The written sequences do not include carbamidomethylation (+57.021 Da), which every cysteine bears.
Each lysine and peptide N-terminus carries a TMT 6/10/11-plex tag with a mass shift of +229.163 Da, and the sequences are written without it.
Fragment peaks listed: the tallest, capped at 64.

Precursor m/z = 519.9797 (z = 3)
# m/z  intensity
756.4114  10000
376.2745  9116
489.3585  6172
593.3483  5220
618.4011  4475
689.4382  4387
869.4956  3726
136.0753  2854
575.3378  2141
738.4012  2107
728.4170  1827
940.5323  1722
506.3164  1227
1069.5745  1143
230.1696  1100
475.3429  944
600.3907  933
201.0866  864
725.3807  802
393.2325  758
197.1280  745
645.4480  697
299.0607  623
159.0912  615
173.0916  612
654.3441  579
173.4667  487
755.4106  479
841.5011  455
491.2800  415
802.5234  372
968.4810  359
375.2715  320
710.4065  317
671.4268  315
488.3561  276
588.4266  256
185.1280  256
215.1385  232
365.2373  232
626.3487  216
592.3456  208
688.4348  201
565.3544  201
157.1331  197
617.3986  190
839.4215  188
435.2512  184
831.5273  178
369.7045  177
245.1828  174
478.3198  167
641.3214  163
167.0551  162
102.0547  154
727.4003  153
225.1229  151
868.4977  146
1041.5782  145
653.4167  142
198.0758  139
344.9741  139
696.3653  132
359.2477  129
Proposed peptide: YLSYLAEIK
Certainty: confident
PTMs: only the fixed ones; Calculated monoisotopic mass: 1556.9220 Da; Cleavages seen: 8 of 8; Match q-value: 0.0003; Protein match: Alpha-aminoadipate reductase (CTHT_0055440, G0SC05); Precursor neutral mass: 1556.917 Da; Stretches of unproven order: none
Interpreted peaks: b4+ at 756.41 | y1+ at 376.27 | y2+ at 489.36 | b3+ at 593.35 | y3+ at 618.40 | y4+ at 689.44 | b5+ at 869.50 | imm(Y) at 136.08 | b3-H2O+ at 575.34 | b4-H2O+ at 738.40 | a4+ at 728.42 | b6+ at 940.53 | b2+ at 506.32 | b7+ at 1069.57 | tag ion at 230.17 | y3-H2O+ at 600.39 | internal-AE at 201.09 | b1+ at 393.23 | internal-AE-CO at 173.09 | a5+ at 841.50 | y5+ at 802.52 | y4-H2O+ at 671.43 | internal-LA at 185.13 | a1+ at 365.24 | a3+ at 565.35 | internal-LA-CO at 157.13 | y2++ at 245.18 | a2+ at 478.32 | imm(E) at 102.05 | a7+ at 1041.58 | y1-NH3+ at 359.25

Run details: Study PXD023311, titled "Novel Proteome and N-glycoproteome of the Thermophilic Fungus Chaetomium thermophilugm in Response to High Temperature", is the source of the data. This one is from Thermochaetoides thermophila. Experimental condition: strain: CGMCC 3.17990; material: mycelium; medium: CCM medium; time: 3 days growth; temperature: 30, 50 and 55 °C mixed in one TMT set; fraction: 17. The proteins had been digested by trypsin. Spectra were acquired by HCD fragmentation; the instrument was Q Exactive Plus.